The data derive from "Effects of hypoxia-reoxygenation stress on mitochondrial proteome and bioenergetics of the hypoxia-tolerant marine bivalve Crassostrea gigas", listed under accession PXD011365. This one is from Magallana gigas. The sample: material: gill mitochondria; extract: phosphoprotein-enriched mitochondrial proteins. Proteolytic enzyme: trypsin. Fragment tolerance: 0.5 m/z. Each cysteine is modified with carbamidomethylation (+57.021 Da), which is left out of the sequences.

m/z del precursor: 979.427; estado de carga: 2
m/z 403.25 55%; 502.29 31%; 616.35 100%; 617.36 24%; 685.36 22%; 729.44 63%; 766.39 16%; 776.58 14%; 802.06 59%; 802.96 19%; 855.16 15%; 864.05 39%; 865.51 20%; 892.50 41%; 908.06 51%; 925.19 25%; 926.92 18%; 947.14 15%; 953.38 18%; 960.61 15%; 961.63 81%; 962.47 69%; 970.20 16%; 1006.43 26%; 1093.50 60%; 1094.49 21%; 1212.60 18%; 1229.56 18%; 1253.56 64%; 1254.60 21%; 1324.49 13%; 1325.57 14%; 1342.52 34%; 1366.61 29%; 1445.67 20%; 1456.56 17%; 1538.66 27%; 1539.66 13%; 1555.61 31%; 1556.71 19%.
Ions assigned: y3 403.25, y4 502.29, y5 616.35, y5 M+1 617.36, y6 729.44, y15²⁺ 864.05, y7 892.50, precursor-H2O²⁺ 970.20, y8 1006.43, y9 1093.50, y9 M+1 1094.49, b11 1229.56, y10 1253.56, y10 M+1 1254.60, b12-H2O 1324.49, b12-NH3 1325.57, b12 1342.52, y11 1366.61, b13 1456.56, y13 1538.66, y13 M+1 1539.66, b14 1555.61, b14 M+1 1556.71
Sequence: ACTSGDLCSNYLNVNNR
Probability correct: 99%
Mods: only the fixed ones; Elemental formula: C77H124N26O30S2; Calculated mass: 1956.8418 Da; Intensity explained: 61%; Cleavages seen: 11 of 16; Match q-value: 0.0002; From protein: Metabotropic glutamate receptor 2 (CGI_10007225, K1QQK5); Neutral mass: 1956.839 Da